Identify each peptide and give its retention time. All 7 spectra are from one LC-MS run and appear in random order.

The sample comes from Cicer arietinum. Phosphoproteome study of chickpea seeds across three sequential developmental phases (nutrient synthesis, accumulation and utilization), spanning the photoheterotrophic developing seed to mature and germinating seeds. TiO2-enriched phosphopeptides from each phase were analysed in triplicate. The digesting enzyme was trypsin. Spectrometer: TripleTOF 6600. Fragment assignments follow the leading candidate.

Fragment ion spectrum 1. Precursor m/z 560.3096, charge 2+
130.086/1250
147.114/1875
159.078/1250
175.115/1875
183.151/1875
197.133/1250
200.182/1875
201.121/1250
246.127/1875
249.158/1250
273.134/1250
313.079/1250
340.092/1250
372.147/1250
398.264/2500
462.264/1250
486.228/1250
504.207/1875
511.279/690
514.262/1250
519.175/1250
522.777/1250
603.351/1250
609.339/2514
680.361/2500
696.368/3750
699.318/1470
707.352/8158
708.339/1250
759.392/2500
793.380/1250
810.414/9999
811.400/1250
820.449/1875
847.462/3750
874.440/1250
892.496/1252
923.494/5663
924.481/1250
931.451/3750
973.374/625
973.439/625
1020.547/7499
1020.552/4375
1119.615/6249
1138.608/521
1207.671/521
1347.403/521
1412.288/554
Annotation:
y1+ +R: 175.115
y4+ +SSI: 462.264
y5+ +F: 609.339
y6+ +S: 696.368
y7+ +N: 810.414
y8+ +L: 923.494
y9+ +P: 1020.547
b5+: 511.279
y7-NH3+: 793.380
prec+: 1119.615
Match: VPLNSFSSIR
Confidence: confident
Recorded at 26.9 min

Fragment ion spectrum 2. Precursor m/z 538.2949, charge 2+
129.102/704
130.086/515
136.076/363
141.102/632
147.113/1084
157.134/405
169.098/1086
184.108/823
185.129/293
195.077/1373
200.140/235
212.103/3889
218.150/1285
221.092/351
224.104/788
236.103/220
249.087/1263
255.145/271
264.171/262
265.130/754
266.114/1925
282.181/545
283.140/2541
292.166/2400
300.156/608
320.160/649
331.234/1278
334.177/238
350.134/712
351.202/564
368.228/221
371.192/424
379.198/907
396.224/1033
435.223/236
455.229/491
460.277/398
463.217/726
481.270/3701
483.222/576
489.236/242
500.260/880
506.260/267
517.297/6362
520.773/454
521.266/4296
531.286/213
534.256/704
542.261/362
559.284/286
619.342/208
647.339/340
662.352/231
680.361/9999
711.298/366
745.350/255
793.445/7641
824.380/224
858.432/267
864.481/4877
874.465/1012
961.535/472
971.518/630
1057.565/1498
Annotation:
y1+ +K: 147.113
y2+ +A: 218.150
y3+ +L: 331.234
y4+ +E: 460.277
y5+ +G: 517.297
y6+ +Y: 680.361
y7+ +L: 793.445
y8+ +A: 864.481
y9+ +P: 961.535
y9++: 481.270
b2+ +NP: 212.103
b3+ +A: 283.140
b4+ +L: 396.224
b5+ +Y: 559.284
b7+ +GE: 745.350
b8+ +L: 858.432
y1-H2O+: 129.102
y1-NH3+: 130.086
y2-H2O+: 200.140
y6-H2O+: 662.352
b2-NH3+: 195.077
b3-H2O+: 265.130
b3-NH3+: 266.114
b4-NH3+: 379.198
b5-NH3+: 542.261
a2+: 184.108
a3+: 255.145
a4+: 368.228
internal PA-CO: 141.102
internal AL-CO: 157.134
internal PA: 169.098
internal AL: 185.129
internal YG: 221.092
internal PAL: 282.181
internal GEL: 300.156
internal LYG: 334.177
internal YGE: 350.134
internal GELA: 371.192
internal LYGE: 463.217
Y immonium: 136.076
Match: NPALYGELAK
Confidence: confident
Recorded at 24.9 min

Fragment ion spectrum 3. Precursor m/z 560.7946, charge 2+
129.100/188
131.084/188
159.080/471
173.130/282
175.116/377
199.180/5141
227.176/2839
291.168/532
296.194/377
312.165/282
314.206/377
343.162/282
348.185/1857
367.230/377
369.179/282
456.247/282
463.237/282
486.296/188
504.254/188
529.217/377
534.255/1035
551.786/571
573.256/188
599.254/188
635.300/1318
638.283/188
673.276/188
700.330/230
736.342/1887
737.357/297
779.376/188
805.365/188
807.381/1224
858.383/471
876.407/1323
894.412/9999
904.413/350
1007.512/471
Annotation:
y3+ +SGK: 291.168
y4+ +G: 348.185
y6+ +AD: 534.255
y7+ +T: 635.300
y8+ +T: 736.342
y9+ +A: 807.381
y10+ +S: 894.412
y11+ +I: 1007.512
y11++: 504.254
b2+ +LI: 227.176
b3+ +S: 314.206
b5+ +AT: 486.296
y10-H2O+: 876.407
b3-H2O+: 296.194
b4-H2O+: 367.230
a2+: 199.180
prec-H2O++: 551.786
Match: LISATTADGSGK
Confidence: confident
Recorded at 17.4 min

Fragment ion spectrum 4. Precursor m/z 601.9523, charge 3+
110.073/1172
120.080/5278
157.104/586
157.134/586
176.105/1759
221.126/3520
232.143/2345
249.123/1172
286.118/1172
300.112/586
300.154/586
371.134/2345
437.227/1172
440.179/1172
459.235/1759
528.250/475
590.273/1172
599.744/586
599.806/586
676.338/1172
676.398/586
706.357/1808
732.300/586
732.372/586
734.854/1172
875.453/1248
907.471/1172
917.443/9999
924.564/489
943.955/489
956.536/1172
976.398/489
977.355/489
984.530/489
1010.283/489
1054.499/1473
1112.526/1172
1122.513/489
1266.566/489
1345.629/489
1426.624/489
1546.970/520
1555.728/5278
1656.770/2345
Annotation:
y2+ +GR: 232.143
y6+: 706.357
y8+ +PN: 917.443
y8++: 459.235
y9+ +H: 1054.499
y12++ +DIW: 734.854
y13+ +S: 1555.728
y14+ +T: 1656.770
b2+ +FT: 249.123
b10-H2O++: 590.273
a2+: 221.126
internal IWH: 437.227
H immonium: 110.073
F immonium: 120.080
Match: FTSDIWHPNVYPDGR
Confidence: confident
Recorded at 29.2 min

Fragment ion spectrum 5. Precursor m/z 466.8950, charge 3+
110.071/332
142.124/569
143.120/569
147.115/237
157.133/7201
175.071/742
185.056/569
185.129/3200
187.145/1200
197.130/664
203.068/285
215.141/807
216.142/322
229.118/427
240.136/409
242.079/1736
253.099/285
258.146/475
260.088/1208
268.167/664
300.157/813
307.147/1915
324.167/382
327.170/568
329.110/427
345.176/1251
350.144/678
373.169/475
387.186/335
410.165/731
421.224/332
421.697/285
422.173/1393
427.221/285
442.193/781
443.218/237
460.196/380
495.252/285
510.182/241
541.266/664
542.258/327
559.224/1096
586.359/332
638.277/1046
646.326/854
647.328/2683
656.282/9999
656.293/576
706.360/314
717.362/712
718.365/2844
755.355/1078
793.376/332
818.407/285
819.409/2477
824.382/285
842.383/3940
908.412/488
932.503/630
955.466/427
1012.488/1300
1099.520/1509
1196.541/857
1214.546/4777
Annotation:
y1+ +K: 147.115
y2+ +C(+57.02): 307.147
y3+ +D: 422.173
y4+ +H: 559.224
y5+ +P: 656.282
y6+ +V: 755.355
y7+ +S: 842.383
y7++: 421.697
y8+ +L: 955.466
y9+ +G: 1012.488
y10+ +S: 1099.520
y11+ +D: 1214.546
y12+++ +L: 443.218
b2+ +AL: 185.129
b3+ +D: 300.157
b4+ +S: 387.186
y5-H2O+: 638.277
y7-H2O+: 824.382
y10-H2O++: 541.266
y11-H2O+: 1196.541
a2+: 157.133
internal DS-CO: 175.071
internal DS-H2O: 185.056
internal VP: 197.130
internal DS: 203.068
internal LD: 229.118
internal SGL-H2O: 240.136
internal DSG-H2O: 242.079
internal SGL: 258.146
internal DSG: 260.088
internal SGLS: 345.176
internal PHD: 350.144
internal LDSG: 373.169
H immonium: 110.071
Match: ALDSGLSVPHDC(+57.02)K
Confidence: confident
Recorded at 21.9 min

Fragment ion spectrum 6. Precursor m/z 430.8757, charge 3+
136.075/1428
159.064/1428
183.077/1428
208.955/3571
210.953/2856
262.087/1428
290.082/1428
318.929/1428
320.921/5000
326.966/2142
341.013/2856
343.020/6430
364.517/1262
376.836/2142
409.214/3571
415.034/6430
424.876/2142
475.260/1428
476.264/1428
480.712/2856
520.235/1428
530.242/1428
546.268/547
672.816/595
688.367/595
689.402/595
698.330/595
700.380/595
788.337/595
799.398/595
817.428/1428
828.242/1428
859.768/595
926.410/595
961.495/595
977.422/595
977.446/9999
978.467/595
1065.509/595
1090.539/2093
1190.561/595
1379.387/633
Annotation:
y4+: 475.260
y6+ +NV: 688.367
y7+ +E: 817.428
y7++: 409.214
y8+ +C(+57.02): 977.446
y9+ +I: 1090.539
y7-H2O+: 799.398
y8-NH3++: 480.712
b2-H2O+: 183.077
prec-H2O+++: 424.876
Match: EAIC(+57.02)ENVGDRK
Confidence: confident
Recorded at 16.1 min

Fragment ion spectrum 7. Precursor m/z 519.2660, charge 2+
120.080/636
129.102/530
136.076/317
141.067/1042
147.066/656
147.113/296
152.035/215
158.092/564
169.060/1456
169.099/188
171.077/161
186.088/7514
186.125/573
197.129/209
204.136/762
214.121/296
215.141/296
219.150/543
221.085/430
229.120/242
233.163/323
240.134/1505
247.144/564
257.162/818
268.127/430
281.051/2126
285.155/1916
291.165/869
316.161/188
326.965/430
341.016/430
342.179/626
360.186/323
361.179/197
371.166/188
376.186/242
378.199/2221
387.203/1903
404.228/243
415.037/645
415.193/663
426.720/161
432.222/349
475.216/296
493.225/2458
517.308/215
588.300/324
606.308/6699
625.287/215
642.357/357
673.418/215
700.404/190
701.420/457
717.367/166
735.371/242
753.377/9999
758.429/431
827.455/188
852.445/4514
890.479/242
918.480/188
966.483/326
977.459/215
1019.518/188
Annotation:
y1+ +K: 147.113
y2+ +G: 204.136
y3+ +S: 291.165
y4+ +S: 378.199
y5+ +D: 493.225
y6+ +L: 606.308
y7+ +F: 753.377
y8+ +V: 852.445
y8++: 426.720
y9+ +N: 966.483
b2+ +AN: 186.088
b3+ +V: 285.155
b4+ +F: 432.222
y1-H2O+: 129.102
y2-H2O+: 186.125
y4-H2O+: 360.186
y4-NH3+: 361.179
y5-H2O+: 475.216
y6-H2O+: 588.300
y7-H2O+: 735.371
b2-NH3+: 169.060
b3-NH3+: 268.127
b4-NH3+: 415.193
a2+: 158.092
a3+: 257.162
a4+: 404.228
internal VF-CO: 219.150
internal LD: 229.120
internal VF: 247.144
internal FLD: 376.186
F immonium: 120.080
Match: ANVFLDSSGK
Confidence: confident
Recorded at 23.6 min